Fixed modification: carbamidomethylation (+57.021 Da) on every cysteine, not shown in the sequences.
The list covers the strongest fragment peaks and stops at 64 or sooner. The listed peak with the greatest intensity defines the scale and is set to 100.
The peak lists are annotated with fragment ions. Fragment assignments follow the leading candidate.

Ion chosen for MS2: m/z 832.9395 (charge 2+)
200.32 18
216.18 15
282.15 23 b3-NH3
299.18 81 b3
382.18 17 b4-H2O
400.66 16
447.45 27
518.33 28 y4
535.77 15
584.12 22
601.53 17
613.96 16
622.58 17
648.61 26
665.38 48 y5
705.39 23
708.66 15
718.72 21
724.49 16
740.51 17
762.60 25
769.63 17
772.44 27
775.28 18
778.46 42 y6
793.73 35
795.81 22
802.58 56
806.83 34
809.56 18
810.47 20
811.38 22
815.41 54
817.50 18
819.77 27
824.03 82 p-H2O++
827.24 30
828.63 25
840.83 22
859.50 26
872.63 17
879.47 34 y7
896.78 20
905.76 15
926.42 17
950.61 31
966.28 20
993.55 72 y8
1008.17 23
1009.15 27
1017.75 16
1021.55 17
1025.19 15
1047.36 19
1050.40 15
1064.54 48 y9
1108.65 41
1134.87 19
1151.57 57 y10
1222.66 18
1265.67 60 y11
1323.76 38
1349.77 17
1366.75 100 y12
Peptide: QAVTNSANTLFATK(+43.01)R (high)
Modified residues: carbamylation on K14; Elemental formula: C70H117N23O24; Calculated monoisotopic mass: 1663.8642 Da; Explained intensity: 37%; Bonds covered: 9 of 14; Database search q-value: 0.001; Source protein: Heat shock protein hsp-6 (hsp-6, P11141); Order not fixed by the main ion series: Q1-V3, A12-R15

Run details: Organism: Caenorhabditis elegans. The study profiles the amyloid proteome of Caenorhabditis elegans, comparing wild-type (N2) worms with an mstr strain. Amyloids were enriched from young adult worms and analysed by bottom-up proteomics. Sample details: strain: N2; genotype: wild type; material: whole worms; time: young adult; extract: amyloid enrichment (water-recovered, NaCl-precipitated insoluble fraction). Proteins were cut into peptides with trypsin. The spectra come from Orbitrap Fusion Lumos, and fragmentation was by HCD. Fragments were measured at unit resolution, so match them within 0.5 m/z.